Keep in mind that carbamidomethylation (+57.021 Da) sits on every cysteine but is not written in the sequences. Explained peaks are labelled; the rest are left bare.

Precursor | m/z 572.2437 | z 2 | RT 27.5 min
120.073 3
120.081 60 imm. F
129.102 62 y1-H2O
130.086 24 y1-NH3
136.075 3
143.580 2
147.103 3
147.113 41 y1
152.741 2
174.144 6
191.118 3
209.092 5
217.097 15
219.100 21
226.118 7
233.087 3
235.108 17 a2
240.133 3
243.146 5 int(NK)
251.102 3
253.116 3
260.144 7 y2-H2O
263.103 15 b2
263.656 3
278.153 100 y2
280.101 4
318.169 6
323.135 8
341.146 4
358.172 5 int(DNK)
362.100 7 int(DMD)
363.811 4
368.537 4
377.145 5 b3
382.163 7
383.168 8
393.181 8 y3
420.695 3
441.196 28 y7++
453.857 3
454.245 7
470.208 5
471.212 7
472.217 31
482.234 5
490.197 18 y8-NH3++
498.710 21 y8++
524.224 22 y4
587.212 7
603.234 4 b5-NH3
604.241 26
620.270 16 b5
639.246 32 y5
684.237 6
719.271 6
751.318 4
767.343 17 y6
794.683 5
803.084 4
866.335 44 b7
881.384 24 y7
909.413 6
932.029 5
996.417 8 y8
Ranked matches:
1. FDNKDMDMK (confidence 0.99)
Elemental formula: C47H74N12O17S2
Precursor error: -0.7 ppm
Explained intensity: 69%
Bond coverage: 8 of 8
Species: Homo sapiens

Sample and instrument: The sample originates from Homo sapiens. Which fragmentation method? HCD.